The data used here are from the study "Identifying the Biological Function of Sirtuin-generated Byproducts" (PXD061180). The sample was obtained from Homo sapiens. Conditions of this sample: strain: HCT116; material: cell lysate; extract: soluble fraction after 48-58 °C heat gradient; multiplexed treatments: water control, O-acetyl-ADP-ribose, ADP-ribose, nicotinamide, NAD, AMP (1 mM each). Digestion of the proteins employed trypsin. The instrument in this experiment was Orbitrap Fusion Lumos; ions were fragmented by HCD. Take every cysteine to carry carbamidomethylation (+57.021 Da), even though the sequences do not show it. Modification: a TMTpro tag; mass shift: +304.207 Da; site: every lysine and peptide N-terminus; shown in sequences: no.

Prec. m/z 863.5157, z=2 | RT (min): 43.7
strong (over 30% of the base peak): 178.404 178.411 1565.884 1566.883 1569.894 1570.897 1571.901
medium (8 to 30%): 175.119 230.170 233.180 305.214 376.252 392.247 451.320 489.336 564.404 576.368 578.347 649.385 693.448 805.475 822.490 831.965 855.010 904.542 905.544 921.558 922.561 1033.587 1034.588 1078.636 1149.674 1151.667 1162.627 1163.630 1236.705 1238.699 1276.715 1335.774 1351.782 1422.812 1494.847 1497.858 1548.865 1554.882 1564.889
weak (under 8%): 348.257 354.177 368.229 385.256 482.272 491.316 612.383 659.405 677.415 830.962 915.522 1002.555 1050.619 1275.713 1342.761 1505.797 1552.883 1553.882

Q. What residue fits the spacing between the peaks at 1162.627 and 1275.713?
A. Spacing 113.086 -> leucine or isoleucine (L/I), residue mass 113.084.

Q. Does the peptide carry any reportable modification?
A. No.

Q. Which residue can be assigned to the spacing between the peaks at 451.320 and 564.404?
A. The gap amounts to 113.084; the matching residue is leucine or isoleucine (L/I) at residue mass 113.084.

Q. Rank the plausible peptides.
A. ALSTQVEELK
Assignment confidence: high

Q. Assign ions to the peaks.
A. {"intact tag": 305.214, "a1": 348.257, "b1": 376.252, "y1": 451.320, "b2": 489.336, "y2": 564.404, "b3": 576.368, "b4-H2O": 659.405, "b4": 677.415, "y3": 693.448, "b5": 805.475, "y4": 822.490, "precursor-NH3 2+": 855.010, "b6": 904.542, "b6 isotope": 905.544, "y5": 921.558, "b7": 1033.587, "b7 isotope": 1034.588, "b8": 1162.627, "b9": 1275.713}
Another precursor seems to contribute: SVSAPQQIINPIR, 2+, precursor 864.01. Ions: y1 175.119, y3 385.256, b2 491.316, b3 578.347, y5 612.383, b4 649.385, b7 1002.555, y9 1078.636, y10 1149.674, y11 1236.705, y12 1335.774, b10 1342.761